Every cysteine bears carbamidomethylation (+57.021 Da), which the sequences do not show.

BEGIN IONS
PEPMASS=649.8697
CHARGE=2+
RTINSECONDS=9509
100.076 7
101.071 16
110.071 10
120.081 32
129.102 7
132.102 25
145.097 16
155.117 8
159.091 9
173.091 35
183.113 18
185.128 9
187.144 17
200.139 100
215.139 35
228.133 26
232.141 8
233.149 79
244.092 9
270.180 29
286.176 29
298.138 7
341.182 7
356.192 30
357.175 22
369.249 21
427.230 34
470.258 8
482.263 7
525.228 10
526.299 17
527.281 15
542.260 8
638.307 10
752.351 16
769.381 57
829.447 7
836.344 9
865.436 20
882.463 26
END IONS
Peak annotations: 101.071 (immonium Q); 132.102 (y1); 145.097 (internal-AT-CO); 173.091 (internal-AT); 185.128 (internal-IA); 200.139 (a2); 215.139 (y2-H2O); 228.133 (b2); 233.149 (y2); 244.092 (internal-NE); 286.176 (y3-H2O); 356.192 (b3); 357.175 (internal-NEI); 427.230 (b4); 470.258 (internal-NEII); 526.299 (b5); 752.351 (b7-NH3); 769.381 (b7); 865.436 (b8-NH3); 882.463 (b8)
Putative peptide: NIQAVNEIIATL
Assignment confidence: 99%
Mods: none
Chemical formula: C57H99N15O19
Mass error: +0.5 ppm
Observed mass: 1297.725 Da

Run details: The protease used was trypsin. Measured on Q Exactive Plus.